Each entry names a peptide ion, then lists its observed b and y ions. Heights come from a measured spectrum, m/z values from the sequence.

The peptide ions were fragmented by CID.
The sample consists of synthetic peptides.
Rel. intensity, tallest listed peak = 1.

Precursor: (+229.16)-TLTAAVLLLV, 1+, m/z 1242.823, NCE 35
1012.660 ... 1.000 = b8,
1125.745 ... 0.770 = b9,
899.576 ... 0.540 = b7,
786.492 ... 0.330 = b6,
687.424 ... 0.140 = b5,
616.387 ... 0.050 = b4,
545.350 ... 0.020 = b3

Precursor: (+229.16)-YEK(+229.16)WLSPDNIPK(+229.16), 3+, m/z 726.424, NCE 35
473.328 ... 1.000 = y2,
633.368 ... 0.840 = b6(2+),
852.972 ... 0.800 = b10(2+),
589.852 ... 0.620 = b5(2+),
796.430 ... 0.600 = b9(2+),
739.408 ... 0.560 = b8(2+),
700.456 ... 0.310 = y4,
912.535 ... 0.310 = y6,
533.310 ... 0.210 = b4(2+),
999.567 ... 0.160 = y7,
440.271 ... 0.090 = b3(2+),
1265.729 ... 0.090 = b6,
828.498 ... 0.080 = y10(2+),
522.276 ... 0.070 = b2,
376.276 ... 0.060 = y1,
1178.697 ... 0.060 = b5,
586.413 ... 0.050 = y3,
393.234 ... 0.040 = b1,
456.771 ... 0.040 = y6(2+),
681.895 ... 0.030 = b7(2+),
815.482 ... 0.030 = y5,
893.019 ... 0.030 = y11(2+),
1112.651 ... 0.030 = y8,
500.287 ... 0.020 = y7(2+),
879.534 ... 0.020 = b3,
901.498 ... 0.020 = b11(2+),
1065.613 ... 0.020 = b4,
1298.731 ... 0.020 = y9,
1704.936 ... 0.020 = b10,
1477.809 ... 0.010 = b8

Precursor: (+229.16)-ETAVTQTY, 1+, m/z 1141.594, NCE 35
630.366 ... 1.000 = b4,
960.520 ... 0.910 = b7,
859.472 ... 0.890 = b6,
531.298 ... 0.580 = b3,
731.414 ... 0.530 = b5,
460.260 ... 0.220 = b2,
359.213 ... 0.120 = b1,
783.388 ... 0.020 = y7

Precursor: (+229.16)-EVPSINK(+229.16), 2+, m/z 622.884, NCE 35
787.488 ... 1.000 = y5,
458.281 ... 0.500 = b2,
359.213 ... 0.480 = b1,
886.556 ... 0.180 = y6,
490.319 ... 0.110 = y2,
376.276 ... 0.080 = y1,
603.403 ... 0.050 = y3,
690.435 ... 0.050 = y4,
755.450 ... 0.050 = b5,
869.493 ... 0.050 = b6,
642.366 ... 0.040 = b4,
443.782 ... 0.030 = y6(2+),
394.247 ... 0.020 = y5(2+),
555.334 ... 0.020 = b3

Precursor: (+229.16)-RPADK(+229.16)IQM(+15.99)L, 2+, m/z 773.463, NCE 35
669.388 ... 1.000 = b4,
877.538 ... 0.540 = y5,
707.916 ... 0.200 = b8(2+),
386.271 ... 0.190 = b1,
634.398 ... 0.190 = b7(2+),
1160.655 ... 0.190 = y8,
513.827 ... 0.070 = b5(2+),
570.369 ... 0.070 = b6(2+),
554.361 ... 0.040 = b3,
1139.730 ... 0.030 = b6,
992.565 ... 0.020 = y6,
1267.789 ... 0.020 = b7,
1026.646 ... 0.010 = b5

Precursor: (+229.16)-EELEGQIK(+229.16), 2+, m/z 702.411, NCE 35
617.418 ... 1.000 = y3,
674.440 ... 0.877 = y4,
916.567 ... 0.790 = y6,
787.404 ... 0.719 = b5,
488.255 ... 0.649 = b2,
1045.609 ... 0.526 = y7,
489.360 ... 0.491 = y2,
730.382 ... 0.491 = b4,
359.213 ... 0.404 = b1,
915.462 ... 0.351 = b6,
601.339 ... 0.070 = b3,
803.482 ... 0.070 = y5,
523.308 ... 0.053 = y7(2+),
1028.546 ... 0.053 = b7,
376.276 ... 0.018 = y1

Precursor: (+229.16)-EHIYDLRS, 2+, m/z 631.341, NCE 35
887.446 ... 1.000 = b5,
375.235 ... 0.710 = y3,
578.819 ... 0.140 = b7(2+),
609.356 ... 0.110 = b3,
500.769 ... 0.060 = b6(2+),
444.227 ... 0.050 = b5(2+),
903.468 ... 0.050 = y7,
359.213 ... 0.040 = b1,
496.272 ... 0.040 = b2,
772.419 ... 0.030 = b4,
653.325 ... 0.020 = y5,
766.409 ... 0.020 = y6,
452.238 ... 0.010 = y7(2+),
490.262 ... 0.010 = y4,
1000.530 ... 0.010 = b6

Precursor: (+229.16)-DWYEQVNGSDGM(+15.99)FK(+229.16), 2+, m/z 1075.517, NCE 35
986.481 ... 1.000 = y7,
1050.509 ... 1.000 = b6,
727.401 ... 0.783 = y4,
951.441 ... 0.739 = b5,
1423.633 ... 0.696 = b10,
823.382 ... 0.609 = b4,
664.329 ... 0.391 = y10(2+),
694.340 ... 0.348 = b3,
345.197 ... 0.261 = b1,
1164.552 ... 0.261 = b7,
376.276 ... 0.174 = y1,
531.276 ... 0.174 = b2,
1100.524 ... 0.174 = y8,
523.344 ... 0.130 = y2,
929.460 ... 0.130 = y6,
842.428 ... 0.087 = y5,
1199.593 ... 0.087 = y9,
1327.651 ... 0.087 = y10,
1456.694 ... 0.087 = y11,
1221.574 ... 0.043 = b8,
1308.606 ... 0.043 = b9,
1805.837 ... 0.043 = y13

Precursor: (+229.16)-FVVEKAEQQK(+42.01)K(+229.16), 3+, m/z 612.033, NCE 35
376.276 ... 1.000 = y1,
802.498 ... 0.700 = y4,
729.911 ... 0.630 = b10(2+),
580.829 ... 0.620 = b8(2+),
546.381 ... 0.580 = y2,
674.440 ... 0.460 = y3,
516.800 ... 0.270 = b7(2+),
401.753 ... 0.210 = y4(2+),
377.239 ... 0.200 = b1,
1032.593 ... 0.190 = b7,
644.859 ... 0.160 = b9(2+),
903.550 ... 0.130 = b6,
337.724 ... 0.120 = y3(2+),
832.513 ... 0.120 = b5,
452.279 ... 0.110 = b6(2+),
466.274 ... 0.110 = y5(2+),
575.375 ... 0.110 = b3,
416.760 ... 0.100 = b5(2+),
931.541 ... 0.100 = y5,
501.793 ... 0.090 = y6(2+),
1002.578 ... 0.090 = y6,
565.840 ... 0.070 = y7(2+),
630.361 ... 0.070 = y8(2+),
273.694 ... 0.060 = y2(2+),
1160.651 ... 0.060 = b8,
476.307 ... 0.040 = b2,
704.418 ... 0.040 = b4,
679.896 ... 0.030 = y9(2+),
188.642 ... 0.010 = y1(2+),
1288.710 ... 0.010 = b9

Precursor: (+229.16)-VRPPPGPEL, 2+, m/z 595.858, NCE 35
530.311 ... 1.000 = b8(2+),
706.377 ... 0.667 = y7,
485.340 ... 0.483 = b2,
512.271 ... 0.233 = y5,
609.324 ... 0.200 = y6,
417.263 ... 0.183 = b6(2+),
465.790 ... 0.183 = b7(2+),
833.519 ... 0.183 = b6,
862.478 ... 0.183 = y8,
329.239 ... 0.150 = b1,
358.197 ... 0.150 = y3,
388.753 ... 0.117 = b5(2+),
340.226 ... 0.100 = b4(2+),
415.219 ... 0.033 = y4,
582.393 ... 0.033 = b3,
1059.615 ... 0.033 = b8,
679.445 ... 0.017 = b4

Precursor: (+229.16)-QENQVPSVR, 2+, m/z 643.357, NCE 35
828.441 ... 1.000 = b5,
729.373 ... 0.510 = b4,
458.272 ... 0.420 = y4,
799.442 ... 0.410 = y7,
928.485 ... 0.300 = y8,
487.271 ... 0.270 = b2,
358.229 ... 0.180 = b1,
1111.594 ... 0.170 = b8,
557.341 ... 0.130 = y5,
601.314 ... 0.120 = b3,
1012.526 ... 0.080 = b7,
685.399 ... 0.070 = y6,
274.187 ... 0.020 = y2,
361.219 ... 0.020 = y3,
925.494 ... 0.010 = b6

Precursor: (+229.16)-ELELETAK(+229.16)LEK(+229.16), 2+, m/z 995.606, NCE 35
816.503 ... 1.000 = y10(2+),
843.466 ... 1.000 = b5,
1147.745 ... 1.000 = y6,
1389.872 ... 1.000 = y8,
1614.935 ... 1.000 = b10,
601.339 ... 0.667 = b3,
618.402 ... 0.667 = y3,
638.897 ... 0.667 = y7(2+),
807.971 ... 0.667 = b10(2+),
1372.809 ... 0.667 = b8,
376.276 ... 0.333 = y1,
714.424 ... 0.333 = b4,
1276.788 ... 0.333 = y7,
1485.893 ... 0.333 = b9,
1631.998 ... 0.333 = y10